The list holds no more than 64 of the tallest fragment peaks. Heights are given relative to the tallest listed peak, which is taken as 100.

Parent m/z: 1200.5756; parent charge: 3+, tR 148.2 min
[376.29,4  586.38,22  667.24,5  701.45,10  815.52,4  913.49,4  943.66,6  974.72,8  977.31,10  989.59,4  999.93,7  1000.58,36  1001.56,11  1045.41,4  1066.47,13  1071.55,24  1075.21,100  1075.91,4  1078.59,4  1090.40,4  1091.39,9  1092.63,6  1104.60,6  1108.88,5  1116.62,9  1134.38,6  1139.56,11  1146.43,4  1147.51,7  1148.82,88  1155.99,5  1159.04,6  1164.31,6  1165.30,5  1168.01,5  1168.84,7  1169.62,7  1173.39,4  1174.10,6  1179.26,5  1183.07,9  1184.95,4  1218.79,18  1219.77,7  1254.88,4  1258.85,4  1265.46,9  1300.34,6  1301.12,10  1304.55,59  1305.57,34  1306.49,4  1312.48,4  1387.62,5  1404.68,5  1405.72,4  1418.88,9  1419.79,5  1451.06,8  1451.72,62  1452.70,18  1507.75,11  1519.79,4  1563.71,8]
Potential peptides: {"M[Oxidation]YHDDDLADLVFPSSATADTSIFAGQNDPLK[TMT6plex]": "high, 98%"}
Modified residues: oxidation on M1 and a TMT 6/10/11-plex tag on K31
Elemental formula: C155[13C]4H240N37[15N]O55S
Theoretical neutral mass: 3598.6976 Da
Matched intensity: 75%
Cleavages seen: 14 of 30
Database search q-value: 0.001
Organism: Homo sapiens
Order not shown by the fragments: M1-A8, L10-V11, P13-D19, S21-I22, P29-L30
Ion assignments:
1075.21  y19++
1148.82  y20++
1451.72  b12
1304.55  b11
1000.58  y7
1305.57  b11 iso1
1071.55  y8
586.38  y3
1452.70  b12 iso1
1218.79  y9
1066.47  y19-H2O++ or y19-NH3++
1001.56  y7 iso1
1139.56  y20-H2O++
1507.75  b28++
701.45  y4
977.31  b8
1418.88  y11
1091.39  b20++ or y29-H2O+++
1265.46  b23++
974.72  b18-H2O++ or y17-NH3++
1219.77  y9 iso1
943.66  y6
1419.79  y11 iso1
1254.88  y22++
376.29  y1
1312.48  y23++
815.52  y5
1519.79  y12

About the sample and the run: The sample was sourced from Homo sapiens. The sample: strain: SH-SY5Y; material: cell lysate; extract: streptavidin enrichment of probe-labelled proteins. The digesting enzyme was trypsin. Instrument: Orbitrap Fusion Lumos, CID. Low-resolution MS/MS; allow 0.5 m/z on fragment masses.